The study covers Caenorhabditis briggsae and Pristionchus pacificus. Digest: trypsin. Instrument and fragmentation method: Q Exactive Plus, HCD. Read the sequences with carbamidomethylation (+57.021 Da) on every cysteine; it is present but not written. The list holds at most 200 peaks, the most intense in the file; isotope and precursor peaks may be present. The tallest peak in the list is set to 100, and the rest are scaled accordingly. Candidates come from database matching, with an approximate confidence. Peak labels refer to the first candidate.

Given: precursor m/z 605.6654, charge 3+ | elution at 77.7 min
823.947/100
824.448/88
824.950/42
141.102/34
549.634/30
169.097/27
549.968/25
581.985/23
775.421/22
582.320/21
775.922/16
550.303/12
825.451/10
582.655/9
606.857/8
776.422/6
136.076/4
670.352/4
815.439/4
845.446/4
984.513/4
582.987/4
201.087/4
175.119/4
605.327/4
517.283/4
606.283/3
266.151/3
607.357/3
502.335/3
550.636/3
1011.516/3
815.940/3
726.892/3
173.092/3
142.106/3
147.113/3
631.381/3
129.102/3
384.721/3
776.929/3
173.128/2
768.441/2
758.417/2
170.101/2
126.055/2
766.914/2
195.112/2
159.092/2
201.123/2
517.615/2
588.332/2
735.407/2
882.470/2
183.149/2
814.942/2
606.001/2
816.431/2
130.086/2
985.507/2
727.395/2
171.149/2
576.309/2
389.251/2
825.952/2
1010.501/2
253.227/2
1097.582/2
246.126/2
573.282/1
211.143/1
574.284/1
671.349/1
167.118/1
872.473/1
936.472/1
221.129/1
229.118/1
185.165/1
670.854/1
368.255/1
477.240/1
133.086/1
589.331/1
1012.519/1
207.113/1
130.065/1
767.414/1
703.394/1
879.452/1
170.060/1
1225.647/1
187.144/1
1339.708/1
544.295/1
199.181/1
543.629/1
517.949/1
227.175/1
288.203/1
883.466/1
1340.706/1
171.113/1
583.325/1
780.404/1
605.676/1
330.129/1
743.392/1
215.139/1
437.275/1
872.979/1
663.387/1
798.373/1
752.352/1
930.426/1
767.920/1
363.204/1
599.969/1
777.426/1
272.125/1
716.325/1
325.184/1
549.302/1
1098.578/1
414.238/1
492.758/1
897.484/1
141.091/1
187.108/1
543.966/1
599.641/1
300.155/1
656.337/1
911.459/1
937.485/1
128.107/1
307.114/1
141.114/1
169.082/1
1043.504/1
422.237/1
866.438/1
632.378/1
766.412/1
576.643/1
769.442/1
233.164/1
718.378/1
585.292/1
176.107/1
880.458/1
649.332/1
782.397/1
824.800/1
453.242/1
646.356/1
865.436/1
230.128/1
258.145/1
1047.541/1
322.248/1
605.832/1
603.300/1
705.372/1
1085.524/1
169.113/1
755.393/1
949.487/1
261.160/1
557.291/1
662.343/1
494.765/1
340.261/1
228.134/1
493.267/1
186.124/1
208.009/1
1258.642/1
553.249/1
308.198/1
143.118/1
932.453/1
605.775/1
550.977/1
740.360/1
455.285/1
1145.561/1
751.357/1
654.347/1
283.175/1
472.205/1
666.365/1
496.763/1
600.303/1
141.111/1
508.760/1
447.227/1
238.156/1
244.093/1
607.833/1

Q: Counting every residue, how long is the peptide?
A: Residues: 16.

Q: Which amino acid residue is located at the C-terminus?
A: Residue: arginine (R).

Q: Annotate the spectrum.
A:
141.102	a2
142.106	a2 isotope
167.118	int PP-CO
169.097	b2
170.101	b2 isotope
173.128	int LS-CO
175.119	y1
183.149	int PL-CO
186.124	y3-H2O++
187.144	int LT-CO
195.112	int PP
201.123	int LS
211.143	int PL
215.139	int LT
228.134	int LN
238.156	a3
266.151	b3
288.203	y2
308.198	int PPL
363.204	b4
384.721	y6++
389.251	y3
422.237	int PPLN
492.758	y8++
502.335	y4
517.283	y13+++
517.615	y13+++ isotope
517.949	y13+++ 2nd isotope
549.302	y9++
549.634	y14+++
549.968	y14+++ isotope
550.303	int PPLNQ
581.985	y15+++
582.320	y15+++ isotope
582.655	y15+++ 2nd isotope
582.987	y15+++ 3rd isotope
631.381	y5
663.387	int PPLNQL
670.352	y11++
670.854	y11++ isotope
671.349	y11++ 2nd isotope
726.892	y12++
727.395	y12++ isotope
755.393	b14-H2O++
766.412	y13-H2O++
766.914	y13-NH3++
767.414	y13-NH3++ isotope
767.920	y13-NH3++ 2nd isotope
768.441	y6
769.442	y6 isotope
775.421	y13++
775.922	y13++ isotope
776.422	y13++ 2nd isotope
776.929	y13++ 3rd isotope
814.942	y14-H2O++
815.439	y14-NH3++
815.940	y14-NH3++ isotope
823.947	y14++
824.448	y14++ isotope
824.950	y14++ 2nd isotope
825.451	y14++ 3rd isotope
872.473	y15++
872.979	y15++ isotope
897.484	y7
984.513	y8
1047.541	b10
1225.647	y10
1339.708	y11
1340.706	y11 isotope

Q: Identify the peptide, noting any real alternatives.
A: APPPLNQLSEHELTLR, 0.99